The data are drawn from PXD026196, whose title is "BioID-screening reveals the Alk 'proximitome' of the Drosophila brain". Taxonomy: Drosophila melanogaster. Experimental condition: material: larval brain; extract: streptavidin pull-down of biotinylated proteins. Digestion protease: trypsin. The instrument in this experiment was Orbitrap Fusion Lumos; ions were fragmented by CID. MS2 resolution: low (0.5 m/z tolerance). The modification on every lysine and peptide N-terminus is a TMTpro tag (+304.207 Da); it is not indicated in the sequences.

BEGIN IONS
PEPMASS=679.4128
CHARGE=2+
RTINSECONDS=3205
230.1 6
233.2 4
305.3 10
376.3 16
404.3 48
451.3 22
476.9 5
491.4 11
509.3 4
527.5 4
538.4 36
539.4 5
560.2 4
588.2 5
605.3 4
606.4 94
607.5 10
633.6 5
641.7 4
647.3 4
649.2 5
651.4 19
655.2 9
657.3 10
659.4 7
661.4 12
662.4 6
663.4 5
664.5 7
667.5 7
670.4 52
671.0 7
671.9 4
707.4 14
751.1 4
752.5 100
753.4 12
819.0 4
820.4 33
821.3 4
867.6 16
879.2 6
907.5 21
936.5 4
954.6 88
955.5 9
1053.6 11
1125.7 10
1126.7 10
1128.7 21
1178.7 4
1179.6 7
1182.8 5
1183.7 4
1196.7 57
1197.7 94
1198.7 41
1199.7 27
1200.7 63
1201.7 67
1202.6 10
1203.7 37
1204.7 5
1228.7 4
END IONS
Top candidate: VSDTLSK [0.99]
Modifications: only the fixed ones
Calculated mass: 1356.8110 Da
Intensity explained: 49%
Backbone bonds with an ion: 6 of 6
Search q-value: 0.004
Neutral mass: 1356.811 Da
Interpreted peaks: 752.5 = y4, 606.4 = b3, 954.6 = y6, 670.4 = precursor-H2O++, 404.3 = b1, 538.4 = y2, 820.4 = b5, 451.3 = y1, 907.5 = b6, 651.4 = y3, 867.6 = y5, 376.3 = a1, 707.4 = b4, 753.4 = y4 isotope, 491.4 = b2, 607.5 = b3 isotope, 955.5 = y6 isotope, 539.4 = y2 isotope, 821.3 = b5 isotope, 936.5 = y6-H2O